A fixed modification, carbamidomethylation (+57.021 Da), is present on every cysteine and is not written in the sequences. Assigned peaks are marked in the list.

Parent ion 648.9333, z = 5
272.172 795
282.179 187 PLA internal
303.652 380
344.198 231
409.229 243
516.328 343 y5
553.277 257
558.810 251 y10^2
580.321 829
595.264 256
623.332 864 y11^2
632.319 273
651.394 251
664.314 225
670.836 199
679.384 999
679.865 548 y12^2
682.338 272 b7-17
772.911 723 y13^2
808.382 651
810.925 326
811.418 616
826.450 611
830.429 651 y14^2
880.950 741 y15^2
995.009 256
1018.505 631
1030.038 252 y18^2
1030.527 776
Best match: DIKPSGTGESPLANLTDWLEVTREDGVKGR
Conf.: 0.90
Molecular formula: C139H226N40O49
Intensity explained: 35%
Backbone bonds with an ion: 8 of 29
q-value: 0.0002
Neutral mass: 3239.630 Da
Order not shown by the fragments: D1-L12, A13-L15, V21-D25, G26-R30

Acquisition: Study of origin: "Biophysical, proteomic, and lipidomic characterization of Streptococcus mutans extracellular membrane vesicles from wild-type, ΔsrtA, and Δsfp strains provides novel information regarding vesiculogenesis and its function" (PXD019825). Sample from Streptococcus mutans serotype C. Conditions of this sample: material: cytoplasmic membrane; medium: Terleckyj defined medium; genotype: srtA deletion. enzyme=trypsin. The instrument in this experiment was Q Exactive HF.